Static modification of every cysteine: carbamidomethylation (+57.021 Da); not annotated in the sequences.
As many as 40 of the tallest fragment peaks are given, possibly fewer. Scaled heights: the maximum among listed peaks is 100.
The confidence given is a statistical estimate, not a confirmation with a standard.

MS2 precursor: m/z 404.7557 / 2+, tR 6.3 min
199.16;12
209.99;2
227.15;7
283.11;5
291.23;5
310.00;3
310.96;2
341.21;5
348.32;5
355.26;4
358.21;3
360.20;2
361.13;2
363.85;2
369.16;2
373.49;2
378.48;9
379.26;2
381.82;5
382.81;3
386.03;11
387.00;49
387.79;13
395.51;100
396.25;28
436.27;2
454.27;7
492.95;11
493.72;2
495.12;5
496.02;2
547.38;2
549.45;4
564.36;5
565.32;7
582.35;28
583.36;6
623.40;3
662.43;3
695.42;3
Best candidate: LLQLGHK
How sure: almost certain
Modified residues: none
Formula: C37H65N11O9
Calculated monoisotopic mass: 807.4967 Da
Precursor mass error: +0.2 ppm
Intensity explained: 51%
Protein match: PH domain leucine-rich repeat-containing protein phosphatase 1 (Phlpp1, Q8CHE4)
Location: 209-215
Precursor neutral mass: 807.497 Da
Residues whose order the peaks leave open: G5-H6
Fragment assignments:
199.16;12 = a2
209.99;2 = ?
227.15;7 = b2
283.11;5 = ?
291.23;5 = ?
310.00;3 = ?
310.96;2 = ?
341.21;5 = y3
348.32;5 = ?
355.26;4 = b3
358.21;3 = ?
360.20;2 = ?
361.13;2 = ?
363.85;2 = ?
369.16;2 = ?
373.49;2 = ?
378.48;9 = ?
379.26;2 = ?
381.82;5 = ?
382.81;3 = ?
386.03;11 = ?
387.00;49 = ?
387.79;13 = ?
395.51;100 = prec-H2O++
396.25;28 = ?
436.27;2 = y4-H2O
454.27;7 = y4
492.95;11 = ?
493.72;2 = ?
495.12;5 = ?
496.02;2 = ?
547.38;2 = ?
549.45;4 = ?
564.36;5 = y5-H2O
565.32;7 = y5-NH3
582.35;28 = y5
583.36;6 = y5 isotope
623.40;3 = ?
662.43;3 = b6
695.42;3 = y6

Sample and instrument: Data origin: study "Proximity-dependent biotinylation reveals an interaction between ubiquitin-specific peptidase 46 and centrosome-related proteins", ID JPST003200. Sample from Mus musculus. The digest was prepared with trypsin. Fragments were measured at unit resolution, so match them within 0.5 m/z.